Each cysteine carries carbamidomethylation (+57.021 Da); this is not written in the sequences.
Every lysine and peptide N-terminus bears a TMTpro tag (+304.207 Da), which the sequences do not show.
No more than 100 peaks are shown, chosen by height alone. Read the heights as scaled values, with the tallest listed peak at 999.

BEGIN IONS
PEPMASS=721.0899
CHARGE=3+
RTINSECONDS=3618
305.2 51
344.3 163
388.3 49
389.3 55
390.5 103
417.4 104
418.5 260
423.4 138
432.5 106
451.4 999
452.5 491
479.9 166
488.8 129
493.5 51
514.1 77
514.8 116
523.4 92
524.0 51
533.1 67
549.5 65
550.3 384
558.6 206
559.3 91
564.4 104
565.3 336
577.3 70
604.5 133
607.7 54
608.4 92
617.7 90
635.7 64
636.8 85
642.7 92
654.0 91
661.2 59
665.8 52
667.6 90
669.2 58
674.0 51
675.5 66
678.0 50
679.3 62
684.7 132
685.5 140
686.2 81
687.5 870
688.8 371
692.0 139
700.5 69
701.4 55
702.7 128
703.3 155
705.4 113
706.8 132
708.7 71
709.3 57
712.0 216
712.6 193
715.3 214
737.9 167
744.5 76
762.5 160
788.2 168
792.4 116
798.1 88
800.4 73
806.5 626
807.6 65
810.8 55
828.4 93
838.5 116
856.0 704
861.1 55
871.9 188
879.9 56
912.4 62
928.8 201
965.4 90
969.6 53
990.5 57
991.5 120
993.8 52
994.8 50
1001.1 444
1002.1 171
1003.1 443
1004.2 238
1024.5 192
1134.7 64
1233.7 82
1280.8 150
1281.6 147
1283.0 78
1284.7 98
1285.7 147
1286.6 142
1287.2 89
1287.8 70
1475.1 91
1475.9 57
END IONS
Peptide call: NSAGQTLSAVQLHVK (confidence 0.99)
Molecular formula: C82[13C]14H163N23[15N]4O28
Mass error: -1.5 ppm
Intensity explained: 37%
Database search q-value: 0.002
Organism: Homo sapiens
Precursor neutral mass: 2160.248 Da
Order not fixed by the main ion series: S2-A3, G4-Q5, T6-L7, S8-A9, Q11-L12
Labelled peaks:
344.3: y3++
451.4: y1+
479.9: b7-H2O++
488.8: b7++
549.5: a3+
550.3: y7++ or y2+
577.3: b3+
608.4: b10-H2O++
617.7: b10++
687.5: y3+
700.5: y10++
715.3: parent-H2O+++
737.9: b12++
744.5: b5-H2O+
762.5: b5+
806.5: b13++
856.0: b14++
871.9: y14++
1134.7: b9+
1233.7: b10+
1280.8: y9-H2O+

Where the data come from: The sample was sourced from Homo sapiens. Sample conditions: material: cultured cells; health: pancreatic ductal adenocarcinoma (KRAS mutant); extract: total peptides (global proteome); multiplexed conditions: SCH772984 1 uM vs vehicle (DMSO), 1 h and 24 h; fraction: 15. For digestion, trypsin was used. The measurements used Orbitrap Fusion Lumos as the mass spectrometer and CID for fragmentation. The fragment scans are low resolution (about ±0.5 m/z).